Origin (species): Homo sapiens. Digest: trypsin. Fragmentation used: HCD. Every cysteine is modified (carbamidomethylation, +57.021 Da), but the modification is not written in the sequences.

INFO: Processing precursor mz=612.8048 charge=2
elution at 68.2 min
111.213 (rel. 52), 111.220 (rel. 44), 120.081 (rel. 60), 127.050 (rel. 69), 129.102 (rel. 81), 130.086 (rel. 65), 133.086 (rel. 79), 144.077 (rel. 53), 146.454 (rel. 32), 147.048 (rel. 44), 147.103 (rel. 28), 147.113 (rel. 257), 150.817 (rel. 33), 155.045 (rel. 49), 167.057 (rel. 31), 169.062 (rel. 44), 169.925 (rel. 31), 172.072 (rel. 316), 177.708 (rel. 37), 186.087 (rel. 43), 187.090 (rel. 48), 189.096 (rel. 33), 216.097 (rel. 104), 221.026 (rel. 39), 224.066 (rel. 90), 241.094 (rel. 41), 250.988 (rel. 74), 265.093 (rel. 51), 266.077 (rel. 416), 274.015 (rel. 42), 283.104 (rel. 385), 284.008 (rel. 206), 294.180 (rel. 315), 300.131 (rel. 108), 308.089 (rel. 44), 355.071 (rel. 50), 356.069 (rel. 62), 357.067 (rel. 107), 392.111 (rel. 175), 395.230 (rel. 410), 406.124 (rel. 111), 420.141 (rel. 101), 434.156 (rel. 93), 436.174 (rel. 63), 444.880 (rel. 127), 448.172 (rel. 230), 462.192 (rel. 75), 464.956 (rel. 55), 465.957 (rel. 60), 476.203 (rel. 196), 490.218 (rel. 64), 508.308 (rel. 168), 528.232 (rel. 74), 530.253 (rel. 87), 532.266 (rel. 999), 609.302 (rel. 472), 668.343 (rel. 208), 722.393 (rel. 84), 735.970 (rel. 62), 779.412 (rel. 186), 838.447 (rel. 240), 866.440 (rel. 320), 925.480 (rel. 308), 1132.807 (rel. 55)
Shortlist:
1) NGQSGICITFK [very strong, 99%]
Calculated mass: 1223.5969 Da; Mass error: -1.5 ppm; Cleavages seen: 8 of 10; Measured neutral mass: 1223.595 Da
Explained peaks:
  395.230 y3
  283.104 b3-NH3
  172.072 b2
  294.180 y2
  925.480 y8
  147.113 y1
  838.447 y7
  668.343 y5
  508.308 y4
  300.131 b3
  129.102 y1-H2O
  130.086 y1-NH3
  120.081 imm F
  144.077 a2
  155.045 b2-NH3